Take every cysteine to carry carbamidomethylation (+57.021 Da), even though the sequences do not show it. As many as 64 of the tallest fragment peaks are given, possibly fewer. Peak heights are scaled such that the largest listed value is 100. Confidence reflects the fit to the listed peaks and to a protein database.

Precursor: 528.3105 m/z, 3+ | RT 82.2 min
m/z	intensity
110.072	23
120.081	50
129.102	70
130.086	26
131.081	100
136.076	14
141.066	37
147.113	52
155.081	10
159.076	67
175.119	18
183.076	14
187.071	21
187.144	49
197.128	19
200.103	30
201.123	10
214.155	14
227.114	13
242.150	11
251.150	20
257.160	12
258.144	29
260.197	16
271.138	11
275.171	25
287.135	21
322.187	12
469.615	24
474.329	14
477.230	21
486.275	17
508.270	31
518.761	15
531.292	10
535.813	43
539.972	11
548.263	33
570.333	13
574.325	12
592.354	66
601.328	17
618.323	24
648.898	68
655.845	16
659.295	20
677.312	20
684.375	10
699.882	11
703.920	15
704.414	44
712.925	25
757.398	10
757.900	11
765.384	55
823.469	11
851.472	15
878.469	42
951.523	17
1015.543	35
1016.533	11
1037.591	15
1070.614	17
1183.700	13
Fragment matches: y1-H2O+ at 129.10, y1-NH3+ at 130.09, a2+ at 131.08, b2-H2O+ at 141.07, y1+ at 147.11, b2+ at 159.08, y2+ at 260.20, b3+ at 287.14, y4+ at 474.33, y8++ at 486.28, y9++ at 535.81, y10++ at 592.35, y11++ at 648.90, y12-H2O++ at 703.92, y12-NH3++ at 704.41, y12++ at 712.93, y9+ at 1070.61, y10+ at 1183.70
What it could be:
- SAQLLVERPDLTIK (confident, 99%)
Calculated monoisotopic mass: 1581.9090 Da
Mass error: +0.4 ppm
Matched intensity: 44%
Bond coverage: 8 of 13
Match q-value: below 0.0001
Protein's organism: Bacillus atrophaeus
Observed mass: 1581.910 Da

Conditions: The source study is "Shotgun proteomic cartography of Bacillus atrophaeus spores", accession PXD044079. The sample under study is from Bacillus atrophaeus ATCC 9372. The protein sample was treated with trypsin for digestion. The experiment used Q Exactive HF as its mass spectrometer.